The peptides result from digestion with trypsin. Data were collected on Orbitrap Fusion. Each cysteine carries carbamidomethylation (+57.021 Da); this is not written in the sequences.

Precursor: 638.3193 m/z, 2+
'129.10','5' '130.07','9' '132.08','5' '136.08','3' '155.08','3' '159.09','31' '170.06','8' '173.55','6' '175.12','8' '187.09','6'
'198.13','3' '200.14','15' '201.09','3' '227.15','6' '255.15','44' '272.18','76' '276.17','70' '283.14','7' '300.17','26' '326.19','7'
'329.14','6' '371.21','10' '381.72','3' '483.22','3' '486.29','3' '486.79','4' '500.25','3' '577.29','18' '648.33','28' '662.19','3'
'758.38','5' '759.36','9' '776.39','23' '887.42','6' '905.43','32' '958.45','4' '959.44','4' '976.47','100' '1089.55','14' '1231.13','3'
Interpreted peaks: 976.47: y9; 272.18: a2; 276.17: y2; 905.43: y8; 159.09: immonium W; 648.33: y6; 300.17: b2; 776.39: y7; 577.29: y5; 1089.55: y10; 371.21: b3; 759.36: y7-NH3; 175.12: y1; 329.14: AEQ internal; 887.42: y8-H2O; 758.38: y7-H2O; 959.44: y9-NH3; 958.45: y9-H2O; 500.25: b4; 201.09: AE internal
Peptide call: WLAEQASVDTR (prob. 0.99)
PTMs: none | Theoretical neutral mass: 1274.6255 Da | Mass error: -1.1 ppm | Bond coverage: 8 of 10 | Observed mass: 1274.624 Da